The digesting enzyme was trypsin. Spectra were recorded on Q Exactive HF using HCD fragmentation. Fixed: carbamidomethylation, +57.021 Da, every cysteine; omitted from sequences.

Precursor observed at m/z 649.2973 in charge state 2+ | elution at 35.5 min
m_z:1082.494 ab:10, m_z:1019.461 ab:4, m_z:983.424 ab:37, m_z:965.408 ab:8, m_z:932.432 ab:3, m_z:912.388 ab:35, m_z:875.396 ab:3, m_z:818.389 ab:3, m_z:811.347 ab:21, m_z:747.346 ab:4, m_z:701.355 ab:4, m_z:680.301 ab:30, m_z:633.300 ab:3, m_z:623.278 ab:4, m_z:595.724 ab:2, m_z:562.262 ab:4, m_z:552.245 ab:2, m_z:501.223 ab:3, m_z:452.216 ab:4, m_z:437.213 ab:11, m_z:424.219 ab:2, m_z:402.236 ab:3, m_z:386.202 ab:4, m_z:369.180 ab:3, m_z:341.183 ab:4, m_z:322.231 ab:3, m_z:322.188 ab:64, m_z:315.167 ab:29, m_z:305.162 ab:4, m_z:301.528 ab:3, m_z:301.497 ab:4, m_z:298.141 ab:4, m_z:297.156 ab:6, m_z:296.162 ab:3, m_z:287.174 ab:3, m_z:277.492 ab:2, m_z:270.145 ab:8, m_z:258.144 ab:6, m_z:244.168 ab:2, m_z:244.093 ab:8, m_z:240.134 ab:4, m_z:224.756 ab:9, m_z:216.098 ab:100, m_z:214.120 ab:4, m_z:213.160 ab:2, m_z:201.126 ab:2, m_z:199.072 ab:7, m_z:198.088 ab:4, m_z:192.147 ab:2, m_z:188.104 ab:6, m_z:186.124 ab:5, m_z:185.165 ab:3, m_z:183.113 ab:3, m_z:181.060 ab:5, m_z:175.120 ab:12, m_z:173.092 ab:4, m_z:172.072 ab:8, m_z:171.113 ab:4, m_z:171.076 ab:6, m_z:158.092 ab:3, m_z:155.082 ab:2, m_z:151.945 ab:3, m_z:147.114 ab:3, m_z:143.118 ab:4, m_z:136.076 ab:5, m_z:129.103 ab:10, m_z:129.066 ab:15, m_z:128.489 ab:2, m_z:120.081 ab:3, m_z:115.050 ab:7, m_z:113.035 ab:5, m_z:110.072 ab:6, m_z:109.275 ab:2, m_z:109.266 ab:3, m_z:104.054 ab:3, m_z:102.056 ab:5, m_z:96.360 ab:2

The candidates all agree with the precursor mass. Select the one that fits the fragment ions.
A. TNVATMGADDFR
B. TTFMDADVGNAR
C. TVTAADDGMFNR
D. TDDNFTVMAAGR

The answer is A. Count of matched b and y ions: 13 for A, 1 for B, 2 for C and 1 for D.

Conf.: 0.99
Assigned peaks:
104.054 M immonium
120.081 F immonium
129.066 internal-GA
143.118 internal-VA-CO
155.082 internal-AT-H2O
158.092 y1-NH3
171.113 internal-VA
173.092 internal-AT
175.120 y1
186.124 internal-NV-CO
188.104 a2
198.088 b2-H2O
199.072 b2-NH3
214.120 internal-NV
216.098 b2
244.093 internal-GAD
287.174 a3
297.156 b3-H2O
298.141 b3-NH3
305.162 y2-NH3
315.167 b3
322.188 y2
369.180 b4-NH3
386.202 b4
437.213 y3
552.245 y4
623.278 y5
680.301 y6
811.347 y7
912.388 y8
965.408 y9-H2O
983.424 y9
1082.494 y10